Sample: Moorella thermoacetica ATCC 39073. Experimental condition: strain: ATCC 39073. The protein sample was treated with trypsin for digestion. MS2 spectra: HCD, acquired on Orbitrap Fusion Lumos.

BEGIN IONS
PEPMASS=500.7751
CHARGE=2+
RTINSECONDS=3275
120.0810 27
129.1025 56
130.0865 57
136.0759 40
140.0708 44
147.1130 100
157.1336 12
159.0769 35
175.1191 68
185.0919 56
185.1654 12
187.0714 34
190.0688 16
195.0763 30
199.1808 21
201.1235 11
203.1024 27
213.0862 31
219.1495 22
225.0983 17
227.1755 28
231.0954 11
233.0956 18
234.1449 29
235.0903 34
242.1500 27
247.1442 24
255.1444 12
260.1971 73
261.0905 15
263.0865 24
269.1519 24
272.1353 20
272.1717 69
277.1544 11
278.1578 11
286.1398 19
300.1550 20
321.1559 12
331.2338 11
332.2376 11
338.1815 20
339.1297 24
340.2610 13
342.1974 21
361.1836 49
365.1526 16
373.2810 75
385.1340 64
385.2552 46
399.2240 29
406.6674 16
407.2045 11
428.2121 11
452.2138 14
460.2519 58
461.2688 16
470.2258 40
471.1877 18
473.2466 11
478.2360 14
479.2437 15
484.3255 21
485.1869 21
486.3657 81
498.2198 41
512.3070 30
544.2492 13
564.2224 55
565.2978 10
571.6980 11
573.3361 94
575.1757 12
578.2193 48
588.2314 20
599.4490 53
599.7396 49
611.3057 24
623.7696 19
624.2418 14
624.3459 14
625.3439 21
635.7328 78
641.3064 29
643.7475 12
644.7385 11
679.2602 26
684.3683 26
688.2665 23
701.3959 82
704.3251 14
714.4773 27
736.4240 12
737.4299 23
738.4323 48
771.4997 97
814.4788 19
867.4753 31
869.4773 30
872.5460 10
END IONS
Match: DALQLVGER
Chance of being right: 99%
Other contenders: n/a
Mods: none
Theoretical neutral mass: 999.5349 Da
Matched intensity: 17%
Bonds covered: 6 of 8
Organism: Moorella thermoacetica
Measured neutral mass: 999.536 Da
Stretches of unproven order: D1-A2, G7-E8
Fragment matches: 159.0769 (a2) | 175.1191 (y1) | 187.0714 (b2) | 300.1550 (b3) | 342.1974 (y6-H2O^2) | 361.1836 (y3) | 428.2121 (b4) | 460.2519 (y4) | 573.3361 (y5) | 684.3683 (y6-NH3) | 701.3959 (y6) | 814.4788 (y7)
Probable co-eluting peptide: ETGDIILIK/2 at m/z 501.30, with 147.1130 (y1) | 231.0954 (b2) | 260.1971 (y2) | 373.2810 (y3) | 486.3657 (y4) | 599.4490 (y5) | 714.4773 (y6) | 771.4997 (y7) | 872.5460 (y8)